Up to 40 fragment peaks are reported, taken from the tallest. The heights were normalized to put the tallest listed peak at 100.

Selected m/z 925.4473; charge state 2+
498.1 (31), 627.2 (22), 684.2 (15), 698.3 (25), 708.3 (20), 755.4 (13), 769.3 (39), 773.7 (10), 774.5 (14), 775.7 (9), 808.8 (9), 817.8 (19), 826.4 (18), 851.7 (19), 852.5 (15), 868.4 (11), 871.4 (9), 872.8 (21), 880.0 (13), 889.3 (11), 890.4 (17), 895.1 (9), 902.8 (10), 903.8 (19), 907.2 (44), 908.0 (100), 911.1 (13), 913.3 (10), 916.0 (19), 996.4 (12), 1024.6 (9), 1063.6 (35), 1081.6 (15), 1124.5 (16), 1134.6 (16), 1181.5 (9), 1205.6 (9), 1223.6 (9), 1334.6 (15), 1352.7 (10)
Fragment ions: 498.1 y3; 627.2 y4 or b5; 698.3 y5; 708.3 b6-18; 769.3 y6; 826.4 a7; 868.4 y7; 996.4 y8; 1063.6 b9-18; 1081.6 b9; 1124.5 y9; 1134.6 b10-18; 1205.6 b11-18 or y10-18; 1223.6 b11 or y10; 1334.6 b12-18 or y11-17; 1352.7 b12
Proposed peptides:
#1 [Carbamidomethyl]-ELAQQVQQVAAEYC[Carbamidomethyl]R, 0.65
#2 E[Carbamidomethyl]LAQQVQQVAAEYC[Carbamidomethyl]R, 0.05
Localization is not certain.

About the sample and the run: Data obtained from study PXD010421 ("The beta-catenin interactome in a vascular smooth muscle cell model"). Sample organism: Rattus norvegicus. Experimental condition: strain: A10 (ATCC CRL-1476); material: aortic vascular smooth muscle cells; medium: high glucose DMEM with 10% fetal bovine serum; treatment: rabbit serum control pull-down; extract: immunoprecipitate eluate. Protease: trypsin. Tandem mass spectra were obtained on LTQ Orbitrap Elite by means of CID fragmentation. Fragment tolerance: 0.5 m/z.